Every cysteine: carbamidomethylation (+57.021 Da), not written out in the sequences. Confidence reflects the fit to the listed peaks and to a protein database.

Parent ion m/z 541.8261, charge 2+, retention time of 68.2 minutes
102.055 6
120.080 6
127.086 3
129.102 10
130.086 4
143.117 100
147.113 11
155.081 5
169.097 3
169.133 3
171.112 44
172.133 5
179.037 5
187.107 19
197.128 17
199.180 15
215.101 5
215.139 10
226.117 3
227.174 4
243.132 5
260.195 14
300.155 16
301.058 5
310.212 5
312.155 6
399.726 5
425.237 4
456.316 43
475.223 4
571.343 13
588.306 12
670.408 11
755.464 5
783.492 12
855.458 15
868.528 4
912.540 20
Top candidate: AVELVDPVLK
Assignment confidence: 99%
Error: -0.6 ppm
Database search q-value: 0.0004
Neutral mass: 1081.638 Da
Marked peaks:
- y1, 147.113
- y2, 260.195
- y4, 456.316
- y5, 571.343
- y6, 670.408
- y7, 783.492
- y8, 912.540
- b2, 171.112
- b3, 300.155
- y1-H2O, 129.102
- y1-NH3, 130.086
- a2, 143.117
- int. PV-CO, 169.133
- int. VD-CO, 187.107
- int. PV, 197.128
- int. VD, 215.101
- int. EL-CO, 215.139
- int. EL, 243.132
- int. PVL, 310.212
- int. VDP, 312.155
- int. LVDP, 425.237
- E immonium, 102.055

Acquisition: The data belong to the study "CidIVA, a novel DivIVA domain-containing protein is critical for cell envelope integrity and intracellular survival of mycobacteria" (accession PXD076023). Recorded for this sample: organism: Mycobacterium smegmatis; material: cell lysate immunoprecipitate; treatment: anti-FLAG pull-down; time: 12 h growth. enzyme=trypsin. Acquisition details: instrument orbitrap, fragmentation HCD.